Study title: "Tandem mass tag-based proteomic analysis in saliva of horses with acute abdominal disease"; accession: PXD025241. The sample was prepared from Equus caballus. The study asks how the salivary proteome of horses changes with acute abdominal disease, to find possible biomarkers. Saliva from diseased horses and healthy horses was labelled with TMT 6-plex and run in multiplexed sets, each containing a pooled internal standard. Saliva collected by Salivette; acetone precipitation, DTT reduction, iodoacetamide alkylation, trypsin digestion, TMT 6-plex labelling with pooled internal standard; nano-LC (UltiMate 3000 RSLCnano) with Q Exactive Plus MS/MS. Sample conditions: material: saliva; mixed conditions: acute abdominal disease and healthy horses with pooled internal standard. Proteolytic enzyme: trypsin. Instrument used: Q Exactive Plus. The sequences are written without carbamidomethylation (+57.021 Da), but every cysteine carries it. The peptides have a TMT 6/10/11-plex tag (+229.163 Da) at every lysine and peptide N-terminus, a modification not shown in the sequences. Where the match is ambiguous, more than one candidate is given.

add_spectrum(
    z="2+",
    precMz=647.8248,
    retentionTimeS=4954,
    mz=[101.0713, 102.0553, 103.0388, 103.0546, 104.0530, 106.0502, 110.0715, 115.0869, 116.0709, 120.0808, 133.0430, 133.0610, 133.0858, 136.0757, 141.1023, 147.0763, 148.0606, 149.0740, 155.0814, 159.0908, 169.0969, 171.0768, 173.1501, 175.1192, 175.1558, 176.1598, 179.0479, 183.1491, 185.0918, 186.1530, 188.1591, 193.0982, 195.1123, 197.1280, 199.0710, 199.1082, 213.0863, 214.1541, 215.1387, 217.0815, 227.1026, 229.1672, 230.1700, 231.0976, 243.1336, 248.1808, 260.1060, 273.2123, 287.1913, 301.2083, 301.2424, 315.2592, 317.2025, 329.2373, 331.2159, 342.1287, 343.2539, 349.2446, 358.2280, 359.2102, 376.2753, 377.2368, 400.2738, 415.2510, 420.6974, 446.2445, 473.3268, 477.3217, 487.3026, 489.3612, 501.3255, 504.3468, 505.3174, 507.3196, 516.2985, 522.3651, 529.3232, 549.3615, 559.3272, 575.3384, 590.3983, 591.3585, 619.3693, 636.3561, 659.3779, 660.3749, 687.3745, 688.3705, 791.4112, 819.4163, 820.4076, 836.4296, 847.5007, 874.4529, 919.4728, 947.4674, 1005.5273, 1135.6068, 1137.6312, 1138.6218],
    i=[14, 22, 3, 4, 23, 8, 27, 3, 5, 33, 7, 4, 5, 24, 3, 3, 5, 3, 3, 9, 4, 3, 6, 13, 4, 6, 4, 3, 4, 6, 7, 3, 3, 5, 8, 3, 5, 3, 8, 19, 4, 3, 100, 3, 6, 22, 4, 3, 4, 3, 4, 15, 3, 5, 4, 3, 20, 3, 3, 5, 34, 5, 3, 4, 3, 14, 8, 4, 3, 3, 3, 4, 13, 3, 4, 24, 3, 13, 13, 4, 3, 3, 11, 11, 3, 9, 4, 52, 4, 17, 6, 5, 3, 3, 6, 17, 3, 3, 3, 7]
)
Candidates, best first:
1. TDLEMQIES 0.99
Precursor error: +1.9 ppm
Cleavages seen: 7 of 8
Neutral mass: 1293.635 Da
Peptide ends: one end was not made by the enzyme
Order not fixed by the main ion series: I7-E8
Explained peaks:
| m/z | ion |
|---|---|
| 101.0713 | Imm-Q |
| 102.0553 | Imm-E |
| 104.0530 | Imm-M |
| 106.0502 | y1 |
| 217.0815 | y2-H2O |
| 230.1700 | intact tag |
| 331.2159 | b1 |
| 446.2445 | b2 |
| 559.3272 | b3 |
| 660.3749 | a4 |
| 688.3705 | b4 |
| 791.4112 | a5 |
| 819.4163 | b5 |
| 919.4728 | a6 |
| 947.4674 | b6 |